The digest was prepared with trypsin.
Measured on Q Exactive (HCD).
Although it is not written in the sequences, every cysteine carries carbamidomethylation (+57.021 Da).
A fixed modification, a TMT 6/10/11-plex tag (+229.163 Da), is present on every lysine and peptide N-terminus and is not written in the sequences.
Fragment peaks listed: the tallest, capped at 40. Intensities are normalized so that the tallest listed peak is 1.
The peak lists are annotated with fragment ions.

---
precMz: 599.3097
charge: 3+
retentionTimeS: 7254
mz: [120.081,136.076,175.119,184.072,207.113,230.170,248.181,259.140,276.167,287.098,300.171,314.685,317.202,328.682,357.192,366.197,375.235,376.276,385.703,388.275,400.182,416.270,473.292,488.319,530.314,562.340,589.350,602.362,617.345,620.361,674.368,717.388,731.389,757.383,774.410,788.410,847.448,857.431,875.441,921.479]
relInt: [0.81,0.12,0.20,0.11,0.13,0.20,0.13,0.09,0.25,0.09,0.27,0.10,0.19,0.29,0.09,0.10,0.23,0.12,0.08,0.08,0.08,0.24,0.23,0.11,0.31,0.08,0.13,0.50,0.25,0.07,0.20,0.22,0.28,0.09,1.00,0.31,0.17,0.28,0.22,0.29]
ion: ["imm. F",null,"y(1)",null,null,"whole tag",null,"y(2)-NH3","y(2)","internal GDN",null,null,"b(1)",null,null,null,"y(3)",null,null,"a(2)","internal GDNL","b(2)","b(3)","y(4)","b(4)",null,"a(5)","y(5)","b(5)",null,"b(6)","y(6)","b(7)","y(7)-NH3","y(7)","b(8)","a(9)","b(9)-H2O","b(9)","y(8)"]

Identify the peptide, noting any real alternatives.
1) SVGGSGGGSFGDNLVTR | 99%

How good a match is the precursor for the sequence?
The error is +0.5 ppm relative to the theoretical m/z of 599.3094.

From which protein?
Prelamin-A/C (LMNA, P02545), residues 628 to 644.